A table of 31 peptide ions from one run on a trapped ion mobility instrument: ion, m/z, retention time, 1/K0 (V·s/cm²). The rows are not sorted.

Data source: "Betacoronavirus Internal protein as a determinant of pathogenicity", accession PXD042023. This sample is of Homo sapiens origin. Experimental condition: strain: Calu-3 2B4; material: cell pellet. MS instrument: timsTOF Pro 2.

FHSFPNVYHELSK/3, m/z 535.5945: 29.7 min, 1/K0 0.828
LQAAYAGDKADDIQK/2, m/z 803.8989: 18.8 min, 1/K0 1.051
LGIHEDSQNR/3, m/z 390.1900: 11.1 min, 1/K0 0.711
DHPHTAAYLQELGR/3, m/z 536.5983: 25.1 min, 1/K0 0.781
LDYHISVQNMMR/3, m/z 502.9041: 37.2 min, 1/K0 0.780
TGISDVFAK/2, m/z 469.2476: 32.0 min, 1/K0 0.805
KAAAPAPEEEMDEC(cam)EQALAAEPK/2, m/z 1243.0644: 33.6 min, 1/K0 1.276
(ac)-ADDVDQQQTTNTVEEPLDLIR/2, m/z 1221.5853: 49.3 min, 1/K0 1.253
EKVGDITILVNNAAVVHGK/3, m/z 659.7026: 37.1 min, 1/K0 0.940
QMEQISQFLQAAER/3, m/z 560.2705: 44.5 min, 1/K0 0.842
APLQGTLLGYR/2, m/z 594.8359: 36.5 min, 1/K0 0.912
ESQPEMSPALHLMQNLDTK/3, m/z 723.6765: 41.6 min, 1/K0 0.884
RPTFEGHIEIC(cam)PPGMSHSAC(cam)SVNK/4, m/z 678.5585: 29.9 min, 1/K0 0.925
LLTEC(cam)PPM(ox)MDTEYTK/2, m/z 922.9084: 34.1 min, 1/K0 1.098
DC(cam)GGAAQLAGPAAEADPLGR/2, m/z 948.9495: 38.1 min, 1/K0 1.101
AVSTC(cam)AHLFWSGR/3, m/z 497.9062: 31.6 min, 1/K0 0.804
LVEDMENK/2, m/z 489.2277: 15.8 min, 1/K0 0.802
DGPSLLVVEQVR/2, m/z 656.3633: 41.4 min, 1/K0 0.971
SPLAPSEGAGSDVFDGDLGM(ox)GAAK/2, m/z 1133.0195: 39.3 min, 1/K0 1.263
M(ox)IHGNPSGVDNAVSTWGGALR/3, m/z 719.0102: 36.1 min, 1/K0 0.855
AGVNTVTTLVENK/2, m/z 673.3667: 31.9 min, 1/K0 0.965
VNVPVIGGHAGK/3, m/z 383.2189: 23.6 min, 1/K0 0.744
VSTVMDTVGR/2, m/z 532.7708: 23.2 min, 1/K0 0.836
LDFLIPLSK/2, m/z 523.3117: 47.6 min, 1/K0 0.843
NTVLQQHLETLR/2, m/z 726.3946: 28.6 min, 1/K0 1.018
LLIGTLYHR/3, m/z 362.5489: 32.1 min, 1/K0 0.733
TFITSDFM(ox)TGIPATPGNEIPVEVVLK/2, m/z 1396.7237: 52.4 min, 1/K0 1.384
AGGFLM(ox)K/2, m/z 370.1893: 16.1 min, 1/K0 0.705
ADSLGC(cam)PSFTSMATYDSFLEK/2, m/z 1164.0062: 48.6 min, 1/K0 1.244
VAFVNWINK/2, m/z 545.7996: 40.3 min, 1/K0 0.856
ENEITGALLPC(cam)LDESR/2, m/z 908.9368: 44.7 min, 1/K0 1.091